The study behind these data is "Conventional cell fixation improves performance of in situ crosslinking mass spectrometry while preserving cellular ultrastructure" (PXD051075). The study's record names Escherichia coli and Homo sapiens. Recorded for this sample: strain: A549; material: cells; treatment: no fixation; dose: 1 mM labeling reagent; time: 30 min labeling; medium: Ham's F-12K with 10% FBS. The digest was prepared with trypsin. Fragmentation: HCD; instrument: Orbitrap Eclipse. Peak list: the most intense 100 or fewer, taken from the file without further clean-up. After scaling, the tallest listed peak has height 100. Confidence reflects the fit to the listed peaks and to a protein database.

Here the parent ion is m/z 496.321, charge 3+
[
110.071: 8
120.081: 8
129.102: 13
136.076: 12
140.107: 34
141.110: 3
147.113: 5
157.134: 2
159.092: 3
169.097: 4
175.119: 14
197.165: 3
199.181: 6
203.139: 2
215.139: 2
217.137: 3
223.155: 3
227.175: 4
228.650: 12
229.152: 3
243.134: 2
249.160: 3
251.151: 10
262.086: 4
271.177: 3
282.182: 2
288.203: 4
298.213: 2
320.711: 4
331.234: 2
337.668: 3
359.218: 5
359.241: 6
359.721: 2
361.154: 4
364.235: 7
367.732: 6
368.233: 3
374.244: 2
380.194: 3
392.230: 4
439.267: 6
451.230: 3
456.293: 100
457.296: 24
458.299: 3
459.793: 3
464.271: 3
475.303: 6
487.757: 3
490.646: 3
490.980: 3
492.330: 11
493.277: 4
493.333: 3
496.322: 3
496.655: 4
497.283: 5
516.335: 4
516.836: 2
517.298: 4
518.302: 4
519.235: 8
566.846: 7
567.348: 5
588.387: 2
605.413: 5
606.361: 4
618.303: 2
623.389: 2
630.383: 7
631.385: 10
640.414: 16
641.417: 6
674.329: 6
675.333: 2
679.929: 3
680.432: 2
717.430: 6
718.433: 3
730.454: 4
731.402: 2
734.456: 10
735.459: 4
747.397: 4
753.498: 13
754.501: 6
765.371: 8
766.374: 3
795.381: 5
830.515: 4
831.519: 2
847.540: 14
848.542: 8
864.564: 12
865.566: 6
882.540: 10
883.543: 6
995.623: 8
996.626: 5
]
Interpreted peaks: y1 (175.119), y2 (288.203), y3 (359.241), y4 (456.293), y4^2+ (228.650), y5 (640.414), y5^2+ (320.711), y6 (753.498), y7 (882.540), y8 (995.623), y9^2+ (566.846), y10^2+ (623.389), y11^2+ (679.929), b4 (492.330), b5 (605.413), b6 (734.456), b6^2+ (367.732), b7 (847.540), b8^2+ (516.335), y2-17 (271.177), y4-17 (439.267), b4-17 (475.303), b5-17 (588.387), b6-17 (717.430), b6-17^2+ (359.218), b7-17 (830.515), precursor-17^3+ (490.646), precursor^3+ (496.322), int(PA) (169.097), int(LI-28) (199.181), int(LE-28) (215.139), int(IH-28) (223.155), int(LI) (227.175), int(LE) (243.134), int(IH) (251.151), int(K(+56.03)P) (282.182), int(IK(+56.03)) (298.213), int(LIH) (364.235), int(HLE) (380.194), int(IHLE) (493.277), H immonium (110.071), y4^2+ 13C (229.152), b6-17^2+ 13C (359.721), b6^2+ 13C (368.233), y4 13C (457.296), y4 13C2 (458.299), precursor-17^3+ 13C (490.980), b4 13C (493.333), precursor^3+ 13C (496.655), b8^2+ 13C (516.836), y9^2+ 13C (567.348), y5 13C (641.417), y11^2+ 13C (680.432), b6-17 13C (718.433), b6 13C (735.459), y6 13C (754.501), b7-17 13C (831.519), b7 13C (848.542), y7 13C (883.543), y8 13C (996.626)
Matches:
* KLIHLEIK(+56.03)PAIR, probability 90%
Mods: propionylation on K8
Theoretical neutral mass: 1485.9395 Da
Intensity explained: 67%
Cleavages seen: 11 of 11
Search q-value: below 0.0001
Order not fixed by the main ion series: none